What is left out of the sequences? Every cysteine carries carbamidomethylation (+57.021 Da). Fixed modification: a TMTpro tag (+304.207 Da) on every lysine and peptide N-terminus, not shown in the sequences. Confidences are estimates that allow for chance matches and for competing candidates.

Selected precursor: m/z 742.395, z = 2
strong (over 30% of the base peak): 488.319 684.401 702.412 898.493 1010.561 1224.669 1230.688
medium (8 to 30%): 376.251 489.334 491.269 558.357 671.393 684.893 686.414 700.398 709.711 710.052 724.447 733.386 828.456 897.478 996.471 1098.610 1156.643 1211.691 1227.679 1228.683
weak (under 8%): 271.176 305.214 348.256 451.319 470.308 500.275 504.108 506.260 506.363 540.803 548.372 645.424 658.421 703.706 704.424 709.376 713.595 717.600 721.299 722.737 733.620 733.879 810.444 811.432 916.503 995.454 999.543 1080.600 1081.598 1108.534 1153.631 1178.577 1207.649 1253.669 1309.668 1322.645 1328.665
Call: ALS[Phospho]QPDTVLR (prob. 0.99)
Calculated monoisotopic mass: 1482.7768 Da
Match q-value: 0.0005
Organism: Mus musculus
Residues whose order the peaks leave open: P5-D6, T7-L9
Assigned peaks:
| m/z | ion |
|---|---|
| 271.176 | y2-NH3 |
| 305.214 | cleaved tag |
| 348.256 | a1 |
| 376.251 | b1 |
| 470.308 | y4-H2O |
| 488.319 | y4 |
| 489.334 | b2 |
| 558.357 | b3-H3PO4 |
| 686.414 | b4-H3PO4 |
| 700.398 | y6 |
| 733.386 | p-H2O++ |
| 733.879 | p-NH3++ |
| 810.444 | y7-H2O |
| 811.432 | y7-NH3 |
| 828.456 | y7 |
| 897.478 | y8-H3PO4 |
| 898.493 | b6-H3PO4 |
| 995.454 | y8 |
| 996.471 | b6 |
| 999.543 | b7-H3PO4 |
| 1010.561 | y9-H3PO4 |
| 1098.610 | b8-H3PO4 |
| 1108.534 | y9 |
| 1178.577 | b8-H2O |
| 1211.691 | b9-H3PO4 |
| 1309.668 | b9 |

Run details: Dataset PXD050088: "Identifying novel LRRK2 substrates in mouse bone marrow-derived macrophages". The sample derives from Mus musculus. Recorded for this sample: material: bone marrow-derived macrophages. Protein cleavage by trypsin. MS2 spectra: CID, acquired on Orbitrap Eclipse.